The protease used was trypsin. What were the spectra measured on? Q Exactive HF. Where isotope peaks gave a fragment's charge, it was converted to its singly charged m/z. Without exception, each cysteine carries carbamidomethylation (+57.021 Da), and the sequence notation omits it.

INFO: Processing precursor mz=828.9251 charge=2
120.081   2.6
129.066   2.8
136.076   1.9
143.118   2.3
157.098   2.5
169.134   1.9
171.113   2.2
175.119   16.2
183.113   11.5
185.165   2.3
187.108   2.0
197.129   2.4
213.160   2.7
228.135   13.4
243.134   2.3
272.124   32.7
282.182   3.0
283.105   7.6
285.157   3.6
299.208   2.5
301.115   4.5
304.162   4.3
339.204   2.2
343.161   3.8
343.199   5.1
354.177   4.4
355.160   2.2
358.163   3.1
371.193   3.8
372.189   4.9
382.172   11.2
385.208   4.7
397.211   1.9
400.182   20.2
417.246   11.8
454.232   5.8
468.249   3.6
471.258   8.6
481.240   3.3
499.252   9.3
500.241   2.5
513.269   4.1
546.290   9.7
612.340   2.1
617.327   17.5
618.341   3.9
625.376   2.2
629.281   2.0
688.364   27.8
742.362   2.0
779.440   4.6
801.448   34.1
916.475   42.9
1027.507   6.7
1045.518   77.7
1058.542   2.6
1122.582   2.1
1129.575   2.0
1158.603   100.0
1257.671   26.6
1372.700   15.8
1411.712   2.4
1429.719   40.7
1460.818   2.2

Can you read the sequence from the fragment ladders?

The precursor is at m/z 828.9251, its charge is 2+, and its neutral mass is 1655.836 Da.

y ladder, read from the C-terminal end, beginning with water plus a proton (19.018):
y1 175.119: +156.101 = R
y2 304.162: +129.043 = E
y3 417.246: +113.084 = L/I
y4 546.290: +129.044 = E
y5 617.327: +71.037 = A
y6 688.364: +71.037 = A
y7 801.448: +113.084 = L/I
y8 916.475: +115.027 = D
y9 1045.518: +129.043 = E
y10 1158.603: +113.085 = L/I
y11 1257.671: +99.068 = V
y12 1372.700: +115.029 = D
y13 1429.719: +57.019 = G
Taking the last y ion from MH+ leaves 227.12 = possibly A + R, or L/I + N, or Q + V

b ladder, read from the N-terminal end, beginning with a proton (1.007):
b(n) 129.066: +128.059 = possibly Q, or A + G
b(n) 228.135: +99.069 = V
b(n) 285.157: +57.022 = G
b(n) 400.182: +115.025 = D
b(n) 499.252: +99.070 = V
b(n) 612.340: +113.088 = L/I

Combined: <gap 128.059>VGDVLEDLAAELER. These steps give only the mass of each gap. I and L are not distinguished.

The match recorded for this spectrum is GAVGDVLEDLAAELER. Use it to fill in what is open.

GA accounts for the 128.059 gap (calc. 128.059).
Whole peptide: calculated 1655.837 Da, measured 1655.836.

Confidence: 0.99
Marked peaks: 175.119: y1, 304.162: y2, 417.246: y3, 546.290: y4, 617.327: y5, 688.364: y6, 801.448: y7, 916.475: y8, 1045.518: y9, 1158.603: y10, 1257.671: y11, 1372.700: y12, 1429.719: y13, 129.066: b2, 228.135: b3, 285.157: b4, 400.182: b5, 499.252: b6, 612.340: b7, 1027.507: y9-18, 1411.712: y13-18, 382.172: b5-18, 481.240: b6-18, 372.189: a5, 471.258: a6, 143.118: internal AV-28, 157.098: internal VG, 171.113: internal AV, 185.165: internal VL-28, 213.160: internal VL, 243.134: internal LE, 272.124: internal VGD, 343.161: internal AVGD, 358.163: internal LED, 371.193: internal VGDV, 385.208: internal GDVL